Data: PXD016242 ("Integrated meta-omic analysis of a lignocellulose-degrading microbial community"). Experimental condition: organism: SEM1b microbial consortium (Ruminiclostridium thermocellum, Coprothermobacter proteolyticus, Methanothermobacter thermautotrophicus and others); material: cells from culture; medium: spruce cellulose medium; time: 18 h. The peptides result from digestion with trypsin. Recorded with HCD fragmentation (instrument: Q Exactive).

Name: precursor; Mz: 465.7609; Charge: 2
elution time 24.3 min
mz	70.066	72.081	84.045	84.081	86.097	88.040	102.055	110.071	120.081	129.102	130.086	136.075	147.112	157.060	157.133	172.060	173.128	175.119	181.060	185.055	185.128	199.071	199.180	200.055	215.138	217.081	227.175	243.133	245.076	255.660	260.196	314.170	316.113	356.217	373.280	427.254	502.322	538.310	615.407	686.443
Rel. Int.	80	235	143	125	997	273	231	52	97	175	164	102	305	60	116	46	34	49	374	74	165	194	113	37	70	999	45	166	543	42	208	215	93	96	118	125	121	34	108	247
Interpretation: DEAVE(me)LLK (uncertain)
Neutral mass: 929.507 Da
Explained peaks: 72.081 immonium V | 84.045 immonium E-H2O | 84.081 immonium K-NH3 | 86.097 immonium L/I | 88.040 a1 | 102.055 immonium E | 129.102 y1-H2O | 130.086 y1-NH3 | 147.112 y1 | 199.180 LL-CO internal | 215.138 VE(me)-CO internal | 217.081 a2 | 227.175 LL internal | 243.133 VE(me) internal | 245.076 b2 | 260.196 y2 | 314.170 AVE(me) internal | 316.113 b3 | 356.217 VE(me)L internal | 373.280 y3 | 427.254 AVE(me)L internal | 615.407 y5 | 686.443 y6